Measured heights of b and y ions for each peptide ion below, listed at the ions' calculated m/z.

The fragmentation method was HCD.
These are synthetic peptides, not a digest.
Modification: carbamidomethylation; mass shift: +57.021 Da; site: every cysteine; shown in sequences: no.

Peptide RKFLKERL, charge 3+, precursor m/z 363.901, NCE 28
132.102 4 y1
216.640 7 b3 2+
273.182 10 b4 2+
285.203 12 b2
288.203 9 y2
329.716 6 y5 2+
337.229 10 b5 2+
401.750 2 b6 2+
403.250 4 y6 2+
417.246 68 y3
432.272 31 b3
467.298 3 y7 2+
545.341 100 y4
658.425 13 y5
805.493 5 y6

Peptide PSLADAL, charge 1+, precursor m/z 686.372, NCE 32
132.102 4 y1
185.092 70 b2
203.139 9 y2
298.176 97 b3
318.166 7 y3
369.213 62 b4
389.203 6 y4
484.240 100 b5
502.287 8 y5
555.277 31 b6
589.319 3 y6

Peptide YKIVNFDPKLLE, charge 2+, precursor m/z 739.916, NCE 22
148.060 3 y1
261.145 14 y2
292.166 32 b2
374.229 6 y3
405.250 19 b3
504.318 18 b4
553.306 4 b9 2+
599.376 100 y5
609.848 31 b10 2+
618.361 6 b5
658.385 8 y11 2+
666.390 88 b11 2+
714.403 13 y6
765.429 11 b6
861.472 9 y7
880.456 73 b7
975.515 18 y8
1074.583 19 y9
1105.604 8 b9
1187.667 20 y10
1218.688 6 b10
1331.772 1 b11

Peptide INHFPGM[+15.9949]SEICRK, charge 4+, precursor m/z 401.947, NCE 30
147.113 38 y1
228.134 7 b2
232.126 6 y3 2+
288.668 32 y4 2+
303.214 12 y2
353.189 4 y5 2+
365.193 100 b3
396.705 46 y6 2+
459.885 18 y11 3+
463.245 89 y3
470.223 20 y7 2+
486.892 16 b12 3+
497.899 11 y12 3+
498.734 42 y8 2+
512.262 33 b4
547.260 96 y9 2+
576.329 98 y4
620.794 24 y10 2+
666.336 6 b6
705.371 52 y5
792.403 69 y6
996.460 11 y8

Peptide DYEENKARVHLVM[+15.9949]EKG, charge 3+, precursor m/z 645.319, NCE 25
204.134 23 y2
279.098 36 b2
408.140 16 b3
415.215 11 y7 2+
480.212 10 y4
503.733 18 b8 2+
542.800 10 y9 2+
578.319 31 y10 2+
621.797 31 b10 2+
642.366 15 y11 2+
678.339 25 b11 2+
692.365 16 y6
699.388 39 y12 2+
727.873 36 b12 2+
763.909 67 y13 2+
801.391 39 b13 2+
828.430 80 y14 2+
829.424 26 y7
865.912 100 b14 2+

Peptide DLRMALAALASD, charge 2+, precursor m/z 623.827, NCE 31
134.045 7 y1
221.077 50 y2
292.114 11 y3
350.694 1 b6 2+
385.219 2 b3
386.213 12 b7 2+
405.198 3 y4
421.731 39 b8 2+
478.273 12 b9 2+
513.792 2 b10 2+
557.308 3 b11 2+
566.313 1 y11 2+
587.297 3 b5
700.381 8 b6
771.418 25 b7
842.455 100 b8
955.539 43 b9
1026.576 32 b10

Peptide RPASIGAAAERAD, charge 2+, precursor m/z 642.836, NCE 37
134.045 6 y1
205.082 19 y2
254.161 9 b2
325.198 3 b3
327.190 6 b7 2+
361.183 38 y3
362.709 11 b8 2+
398.227 6 b9 2+
412.230 4 b4
462.749 3 b10 2+
490.226 4 y4
525.314 7 b5
540.799 100 b11 2+
561.263 6 y5
564.786 10 y12 2+
576.318 33 b12 2+
582.336 8 b6
632.300 9 y6
653.373 25 b7
703.337 7 y7
724.410 36 b8
760.358 30 y8
795.447 28 b9
873.442 12 y9
924.490 36 b10
960.474 19 y10
1031.512 15 y11
1128.564 59 y12

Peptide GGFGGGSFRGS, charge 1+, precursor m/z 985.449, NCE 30
319.172 11 y3
376.162 9 b5
433.183 11 b6
466.241 19 y4
520.215 9 b7
553.273 10 y5
610.294 12 y6
724.337 19 y8
823.385 100 b9
871.406 10 y9
880.406 32 b10
928.427 7 y10

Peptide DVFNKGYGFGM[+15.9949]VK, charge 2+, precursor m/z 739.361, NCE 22
147.113 10 y1
215.103 12 b2
246.181 4 y2
362.171 9 b3
450.238 11 y4
558.779 32 y10 2+
597.307 5 y5
604.309 29 b5
632.313 100 y11 2+
654.328 28 y6
661.330 7 b6
681.847 14 y12 2+
817.391 14 y7
824.394 11 b7
874.413 90 y8
881.415 2 b8
1028.484 6 b9
1116.551 18 y10
1232.541 3 b11
1263.619 9 y11
1331.609 8 b12

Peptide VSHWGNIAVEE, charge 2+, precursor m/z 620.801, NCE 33
148.060 53 y1
277.103 35 y2
324.167 27 b3
341.159 2 b6 2+
376.171 10 y3
397.701 16 b7 2+
433.219 12 b8 2+
510.246 16 b4
567.267 8 b5
681.310 39 b6
794.394 55 b7
865.432 100 b8
964.500 33 b9
1093.542 6 b10